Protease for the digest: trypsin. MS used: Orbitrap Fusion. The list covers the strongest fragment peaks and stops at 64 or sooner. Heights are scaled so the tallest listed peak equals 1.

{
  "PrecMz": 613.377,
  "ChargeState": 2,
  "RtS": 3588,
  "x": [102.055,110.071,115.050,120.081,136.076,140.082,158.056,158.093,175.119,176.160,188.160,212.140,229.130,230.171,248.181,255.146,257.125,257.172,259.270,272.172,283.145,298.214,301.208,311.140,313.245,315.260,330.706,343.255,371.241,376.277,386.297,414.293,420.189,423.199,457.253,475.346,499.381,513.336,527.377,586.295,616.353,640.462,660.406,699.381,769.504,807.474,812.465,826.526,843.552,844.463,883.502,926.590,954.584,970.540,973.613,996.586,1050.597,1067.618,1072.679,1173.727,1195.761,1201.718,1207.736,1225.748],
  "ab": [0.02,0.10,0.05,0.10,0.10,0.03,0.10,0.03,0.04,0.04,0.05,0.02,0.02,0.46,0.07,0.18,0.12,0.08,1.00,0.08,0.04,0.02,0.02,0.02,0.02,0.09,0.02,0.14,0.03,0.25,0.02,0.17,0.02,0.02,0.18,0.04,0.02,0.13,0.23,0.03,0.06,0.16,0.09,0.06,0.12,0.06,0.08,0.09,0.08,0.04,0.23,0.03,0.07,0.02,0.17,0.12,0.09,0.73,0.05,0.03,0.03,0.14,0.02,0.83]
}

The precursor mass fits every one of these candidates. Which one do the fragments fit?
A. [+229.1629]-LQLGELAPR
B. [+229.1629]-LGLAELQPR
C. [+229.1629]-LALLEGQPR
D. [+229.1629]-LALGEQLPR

Answer: C

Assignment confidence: secure, 99%
Fragment matches: 175.119 (y1) | 272.172 (y2) | 457.253 (y4) | 229.130 (y4^2) | 586.295 (y5) | 699.381 (y6) | 812.465 (y7) | 883.502 (y8) | 343.255 (b1) | 414.293 (b2) | 527.377 (b3) | 640.462 (b4) | 769.504 (b5) | 826.526 (b6) | 954.584 (b7) | 158.093 (y1-NH3) | 255.146 (y2-NH3) | 315.260 (a1) | 386.297 (a2) | 499.381 (a3) | 926.590 (a7) | 1225.748 (parent) | 298.214 (internal ALL) | 102.055 (E immonium) | 230.171 (whole tag)